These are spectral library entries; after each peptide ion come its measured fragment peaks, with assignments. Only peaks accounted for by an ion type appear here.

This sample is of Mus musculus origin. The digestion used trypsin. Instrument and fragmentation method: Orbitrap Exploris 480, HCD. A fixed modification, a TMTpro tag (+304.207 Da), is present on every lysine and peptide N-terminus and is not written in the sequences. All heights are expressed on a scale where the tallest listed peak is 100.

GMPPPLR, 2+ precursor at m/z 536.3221
104.054 10 imm(M)
112.088 14 imm(R-NH3)
158.093 22 y1-NH3
175.120 92 y1
305.215 16 whole tag
362.237 28 b1
368.232 18 y3-NH3
385.258 5 y3
405.251 10 PPPL internal
465.284 67 a2
482.310 13 y4
493.278 100 b2
562.337 63 a3
579.364 49 y5
Chance of being right: 98%